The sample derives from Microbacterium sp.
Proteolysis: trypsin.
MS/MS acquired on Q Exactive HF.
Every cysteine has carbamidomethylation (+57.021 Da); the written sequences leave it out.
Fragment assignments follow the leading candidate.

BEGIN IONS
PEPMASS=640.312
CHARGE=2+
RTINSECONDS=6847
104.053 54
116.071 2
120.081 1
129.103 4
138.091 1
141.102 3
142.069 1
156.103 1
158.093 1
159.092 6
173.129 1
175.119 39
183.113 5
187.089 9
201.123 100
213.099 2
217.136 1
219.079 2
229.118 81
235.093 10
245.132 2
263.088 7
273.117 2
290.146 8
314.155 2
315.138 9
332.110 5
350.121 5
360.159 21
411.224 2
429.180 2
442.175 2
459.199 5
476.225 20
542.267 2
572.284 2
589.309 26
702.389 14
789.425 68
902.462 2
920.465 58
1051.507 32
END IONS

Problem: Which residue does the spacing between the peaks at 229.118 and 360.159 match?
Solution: The residue matching the gap of 131.041 is methionine (M), residue mass 131.040.

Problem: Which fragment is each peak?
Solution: y1 175.119, y2 290.146, y3 476.225, y4 589.309, y5 702.389, y6 789.425, y7 920.465, y8 1051.507, b2 229.118, b3 360.159, y1-NH3 158.093, y2-NH3 273.117, y3-NH3 459.199, y4-NH3 572.284, y7-H2O 902.462, a2 201.123, int(LM-CO) 217.136, int(MS) 219.079, int(MM-CO) 235.093, int(LM) 245.132, int(MM) 263.088, int(MMS-H2O) 332.110, int(MMS) 350.121, immonium M 104.053, immonium W 159.092

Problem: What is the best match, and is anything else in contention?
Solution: DLMMSILWDR [99%]